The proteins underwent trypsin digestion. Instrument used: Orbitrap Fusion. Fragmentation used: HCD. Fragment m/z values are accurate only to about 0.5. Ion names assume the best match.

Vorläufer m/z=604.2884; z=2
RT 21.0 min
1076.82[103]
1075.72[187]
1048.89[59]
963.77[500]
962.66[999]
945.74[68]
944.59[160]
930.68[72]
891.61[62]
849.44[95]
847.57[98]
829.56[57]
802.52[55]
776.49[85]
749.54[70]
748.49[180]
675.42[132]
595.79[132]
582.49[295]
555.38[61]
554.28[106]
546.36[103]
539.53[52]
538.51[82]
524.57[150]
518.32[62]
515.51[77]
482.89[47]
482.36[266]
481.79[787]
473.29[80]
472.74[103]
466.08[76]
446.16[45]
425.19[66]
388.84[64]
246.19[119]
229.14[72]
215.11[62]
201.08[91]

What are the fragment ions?
m/z 246.19: y2
m/z 215.11: b2
m/z 546.36: b5
m/z 675.42: b6
m/z 776.49: b7
m/z 388.84: b7 2+
m/z 847.57: b8
m/z 962.66: b9
m/z 481.79: b9 2+
m/z 1075.72: b10
m/z 538.51: b10 2+
m/z 229.14: y2-NH3
m/z 515.51: y5-H2O
m/z 829.56: b8-H2O
m/z 944.59: b9-H2O
m/z 518.32: a5
m/z 748.49: a7
m/z 945.74: b9-H2O 13C
m/z 963.77: b9 13C
m/z 1076.82: b10 13C

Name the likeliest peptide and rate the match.
LTGHHETADIN 0.99